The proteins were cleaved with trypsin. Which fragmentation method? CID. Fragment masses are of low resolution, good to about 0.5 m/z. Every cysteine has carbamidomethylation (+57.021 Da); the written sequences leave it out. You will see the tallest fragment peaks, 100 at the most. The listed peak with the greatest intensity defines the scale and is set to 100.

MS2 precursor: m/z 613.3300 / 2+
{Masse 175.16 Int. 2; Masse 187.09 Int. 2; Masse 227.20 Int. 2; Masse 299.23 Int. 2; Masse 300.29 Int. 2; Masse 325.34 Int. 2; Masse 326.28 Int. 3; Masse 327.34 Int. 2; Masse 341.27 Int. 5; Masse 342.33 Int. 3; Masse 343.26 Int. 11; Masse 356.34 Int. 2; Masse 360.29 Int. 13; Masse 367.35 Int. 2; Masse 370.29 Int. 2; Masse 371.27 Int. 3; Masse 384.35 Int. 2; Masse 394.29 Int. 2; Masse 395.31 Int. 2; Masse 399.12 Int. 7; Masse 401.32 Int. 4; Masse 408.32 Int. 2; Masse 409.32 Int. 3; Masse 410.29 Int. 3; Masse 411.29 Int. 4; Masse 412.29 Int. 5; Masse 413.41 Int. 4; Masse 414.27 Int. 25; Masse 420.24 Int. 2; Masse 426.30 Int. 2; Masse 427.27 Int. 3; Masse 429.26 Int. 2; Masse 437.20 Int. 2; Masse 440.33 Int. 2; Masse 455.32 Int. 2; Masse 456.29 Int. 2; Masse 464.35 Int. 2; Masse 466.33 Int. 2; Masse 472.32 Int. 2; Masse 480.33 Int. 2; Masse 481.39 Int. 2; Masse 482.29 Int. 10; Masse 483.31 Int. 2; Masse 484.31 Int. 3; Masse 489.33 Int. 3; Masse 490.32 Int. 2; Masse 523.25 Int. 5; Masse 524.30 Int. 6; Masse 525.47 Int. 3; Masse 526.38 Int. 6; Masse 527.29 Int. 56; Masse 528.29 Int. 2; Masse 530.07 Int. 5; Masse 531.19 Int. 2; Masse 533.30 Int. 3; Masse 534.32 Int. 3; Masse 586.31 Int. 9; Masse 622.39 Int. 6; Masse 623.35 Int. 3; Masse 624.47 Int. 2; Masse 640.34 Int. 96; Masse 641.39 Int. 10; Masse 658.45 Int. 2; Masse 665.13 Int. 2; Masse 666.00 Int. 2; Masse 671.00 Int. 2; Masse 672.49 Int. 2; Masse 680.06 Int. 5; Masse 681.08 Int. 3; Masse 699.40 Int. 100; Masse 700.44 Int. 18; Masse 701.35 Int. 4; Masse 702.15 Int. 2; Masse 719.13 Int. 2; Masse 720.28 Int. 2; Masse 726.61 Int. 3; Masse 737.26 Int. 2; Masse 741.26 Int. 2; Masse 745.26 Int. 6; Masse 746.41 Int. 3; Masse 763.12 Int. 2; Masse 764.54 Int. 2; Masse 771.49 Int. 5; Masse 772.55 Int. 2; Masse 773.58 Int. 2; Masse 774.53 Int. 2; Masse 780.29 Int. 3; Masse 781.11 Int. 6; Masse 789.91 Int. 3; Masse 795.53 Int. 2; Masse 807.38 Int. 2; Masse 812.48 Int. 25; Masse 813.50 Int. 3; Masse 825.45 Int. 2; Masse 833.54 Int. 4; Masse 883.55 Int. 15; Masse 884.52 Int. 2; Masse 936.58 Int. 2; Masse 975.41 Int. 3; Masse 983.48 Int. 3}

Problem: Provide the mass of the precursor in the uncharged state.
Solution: That works out to 1224.645 Da: (m/z − 1.00728) × 2.

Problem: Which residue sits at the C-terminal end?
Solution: Arginine (R).

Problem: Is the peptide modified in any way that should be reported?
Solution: None.

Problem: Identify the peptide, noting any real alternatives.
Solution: DVQALLPENAR
Probability correct: 0.99

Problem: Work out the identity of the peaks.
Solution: 187.09 -> a2; 343.26 -> b3; 360.29 -> y3; 414.27 -> b4; 472.32 -> y4-NH3; 489.33 -> y4; 527.29 -> b5; 528.29 -> b5 isotope; 586.31 -> y5; 622.39 -> b6-H2O; 640.34 -> b6; 641.39 -> b6 isotope; 699.40 -> y6; 700.44 -> y6 isotope; 812.48 -> y7; 813.50 -> y7 isotope; 883.55 -> y8; 884.52 -> y8 isotope

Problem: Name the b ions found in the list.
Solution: b3, b4, b5 and b6.

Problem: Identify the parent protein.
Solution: Lipoprotein SmpA/OmlA domain-containing protein (Bd3069, Q6MIS9, Bdellovibrio bacteriovorus), residues 105 to 115.

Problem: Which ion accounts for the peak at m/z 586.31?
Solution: The annotation at m/z 586.31 is y5, which stands for the last 5 residues (PENAR), charge 1+.